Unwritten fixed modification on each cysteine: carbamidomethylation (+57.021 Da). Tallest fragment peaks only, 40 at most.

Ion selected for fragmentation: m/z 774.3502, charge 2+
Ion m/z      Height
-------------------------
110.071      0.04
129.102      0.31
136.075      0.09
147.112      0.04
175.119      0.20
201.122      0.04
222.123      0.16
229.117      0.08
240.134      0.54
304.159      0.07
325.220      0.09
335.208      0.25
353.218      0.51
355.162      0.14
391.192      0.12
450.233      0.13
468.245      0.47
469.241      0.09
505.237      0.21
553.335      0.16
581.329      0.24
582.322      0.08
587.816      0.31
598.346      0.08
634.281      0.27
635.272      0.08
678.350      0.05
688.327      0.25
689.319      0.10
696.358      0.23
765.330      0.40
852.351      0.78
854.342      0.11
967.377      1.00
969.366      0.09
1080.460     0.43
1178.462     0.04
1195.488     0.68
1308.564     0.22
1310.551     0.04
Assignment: [-17.0265]-QKIDLDSMENSER (strong)
Modifications: cyclisation to pyroglutamate on the N-terminus; Chemical formula: C62H102N18O26S; Precursor mass error: -4.8 ppm; Matched intensity: 75%; Bonds covered: 10 of 12; Protein's organism: Homo sapiens; Neutral mass: 1546.686 Da
Peaks accounted for: y1 175.119, internal ID-28 201.122, b2-18 222.123, internal ID 229.117, b2 240.134, y2 304.159, a3 325.220, b3-18 335.208, b3 353.218, y3 391.192, b4-18 450.233, b4 468.245, y4 505.237, a5 553.335, b5 581.329, y5 634.281, b6-18 678.350, b6 696.358, y7 852.351, y8 967.377, y9 1080.460, y10-17 1178.462, y10 1195.488, y11 1308.564

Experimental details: Biological source: Homo sapiens. The digestion used trypsin. The technique used to fragment the peptides was HCD.